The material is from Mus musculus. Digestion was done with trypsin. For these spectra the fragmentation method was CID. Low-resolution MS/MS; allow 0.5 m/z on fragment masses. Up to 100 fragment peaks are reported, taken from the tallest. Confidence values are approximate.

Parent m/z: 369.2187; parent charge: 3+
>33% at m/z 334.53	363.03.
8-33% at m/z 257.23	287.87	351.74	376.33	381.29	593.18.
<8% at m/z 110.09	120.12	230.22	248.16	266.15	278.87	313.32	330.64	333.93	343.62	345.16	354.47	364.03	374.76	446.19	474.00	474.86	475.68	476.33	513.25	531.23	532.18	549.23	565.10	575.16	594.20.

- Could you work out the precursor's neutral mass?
  1104.634 Da, the result of (m/z minus 1.00728) times 3.

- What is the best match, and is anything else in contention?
  1. (tmt)-DVSLSSLR	fairly high

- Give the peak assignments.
  287.87: y2 or y5 2+
345.16: b1
363.03: p-H2O 3+
381.29: y7 2+
513.25: b3-H2O
531.23: b3
532.18: b3 isotope

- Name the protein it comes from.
  Disco-interacting protein 2 homolog B (Dip2b, Q3UH60), residues 625 to 632.

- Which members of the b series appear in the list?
  b1 and b3.

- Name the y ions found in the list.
  y7.

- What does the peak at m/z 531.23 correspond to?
  m/z 531.23: b3, the first 3 residues (DVS), charge 1+.